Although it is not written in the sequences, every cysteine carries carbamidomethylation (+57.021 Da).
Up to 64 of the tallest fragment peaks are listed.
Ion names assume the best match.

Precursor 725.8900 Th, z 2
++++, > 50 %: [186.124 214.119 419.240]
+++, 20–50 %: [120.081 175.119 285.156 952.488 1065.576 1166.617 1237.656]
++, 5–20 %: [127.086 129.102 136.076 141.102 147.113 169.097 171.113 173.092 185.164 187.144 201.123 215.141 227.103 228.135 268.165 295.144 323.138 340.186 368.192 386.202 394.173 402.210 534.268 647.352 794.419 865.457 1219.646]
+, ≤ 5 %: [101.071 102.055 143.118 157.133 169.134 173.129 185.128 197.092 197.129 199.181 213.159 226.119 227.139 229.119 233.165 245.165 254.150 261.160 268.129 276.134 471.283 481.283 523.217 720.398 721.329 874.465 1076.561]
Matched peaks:
175.12: y1
419.24: y3
534.27: y4
647.35: y5
794.42: y6
865.46: y7
952.49: y8
1065.58: y9
1166.62: y10
1237.66: y11
214.12: b2
285.16: b3
386.20: b4
402.21: y3-NH3
1219.65: y11-H2O
197.09: b2-NH3
268.13: b3-NH3
368.19: b4-H2O
186.12: a2
143.12: internal-VA-CO
171.11: internal-VA
173.09: internal-AT
173.13: internal-LS-CO
201.12: internal-LS
229.12: internal-LD
233.17: internal-FL-CO
261.16: internal-FL
120.08: Imm-F
Sequence: NVATLSAFLDPFR
Estimated probability: 99%
Modifications: none | Formula: C67H103N17O19 | Intensity explained: 74% | Bond coverage: 10 of 12 | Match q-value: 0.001

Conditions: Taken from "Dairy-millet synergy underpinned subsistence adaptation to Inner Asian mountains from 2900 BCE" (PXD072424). Recorded for this sample: organism: Homo sapiens; material: dental calculus; extract: EDTA demineralization, FASP tryptic digest. Cleavage enzyme: trypsin. Instrument: Q Exactive HF.